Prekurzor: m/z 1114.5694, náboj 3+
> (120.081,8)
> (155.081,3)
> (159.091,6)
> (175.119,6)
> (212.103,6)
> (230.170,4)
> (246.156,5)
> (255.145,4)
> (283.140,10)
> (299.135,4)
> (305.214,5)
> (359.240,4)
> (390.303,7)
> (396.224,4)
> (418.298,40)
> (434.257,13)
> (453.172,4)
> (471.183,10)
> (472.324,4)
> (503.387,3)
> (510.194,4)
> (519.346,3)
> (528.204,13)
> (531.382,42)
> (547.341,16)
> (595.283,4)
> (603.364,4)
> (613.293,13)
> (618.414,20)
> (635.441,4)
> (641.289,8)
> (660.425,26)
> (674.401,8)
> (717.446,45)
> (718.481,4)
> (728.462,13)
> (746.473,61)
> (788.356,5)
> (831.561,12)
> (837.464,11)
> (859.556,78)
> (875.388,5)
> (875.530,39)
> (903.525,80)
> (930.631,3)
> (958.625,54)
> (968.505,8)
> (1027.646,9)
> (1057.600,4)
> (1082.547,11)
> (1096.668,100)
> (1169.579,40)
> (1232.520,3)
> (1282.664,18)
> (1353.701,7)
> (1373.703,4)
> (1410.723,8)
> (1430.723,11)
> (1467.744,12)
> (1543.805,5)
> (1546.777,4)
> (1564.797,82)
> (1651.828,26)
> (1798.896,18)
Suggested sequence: [TMTpro]-EIIGWPGGSGDGIFSPGGAISNMYAMLIAR
Match probability: 99%
Mass error: -1.4 ppm; Protein match: Glutamate decarboxylase 2 (Gad2, Q05683); Residues: 226-255; Precursor neutral mass: 3340.686 Da; Residues the ladder does not order: P6-G7, G8-D11
Peak labels: F immonium at 120.081, int. PG at 155.081, W immonium at 159.091, y(1) at 175.119, int. PGG at 212.103, y(2) at 246.156, int. PGGA at 283.140, int. PGGS at 299.135, whole tag at 305.214, y(3) at 359.240, int. PGGAI at 396.224, b(1) at 434.257, int. PGGSGD at 471.183, y(4) at 472.324, a(2) at 519.346, b(2) at 547.341, y(5) at 603.364, b(3) at 660.425, y(6) at 674.401, b(4) at 717.446, y(7) at 837.464, a(5) at 875.530, b(5) at 903.525, y(8) at 968.505, b(7) at 1057.600, y(9) at 1082.547, y(10) at 1169.579, y(11) at 1282.664, y(12) at 1353.701, b(11) at 1373.703, y(13) at 1410.723, b(12) at 1430.723, y(14) at 1467.744, b(13) at 1543.805, y(15)-18 at 1546.777, y(15) at 1564.797, y(16) at 1651.828, y(17) at 1798.896

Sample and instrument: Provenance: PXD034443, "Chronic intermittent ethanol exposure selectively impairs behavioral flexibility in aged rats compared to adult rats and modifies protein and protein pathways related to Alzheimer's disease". Species: Rattus norvegicus. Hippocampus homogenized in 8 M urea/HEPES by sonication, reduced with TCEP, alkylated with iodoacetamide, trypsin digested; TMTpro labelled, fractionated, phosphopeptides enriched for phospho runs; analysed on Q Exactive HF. The sample: material: hippocampus; time: aged (70 weeks old at start); tmt mix: ethanol gavage and water gavage rats; fraction: 21. The peptides come from proteins digested with trypsin. Instrument | Q Exactive HF.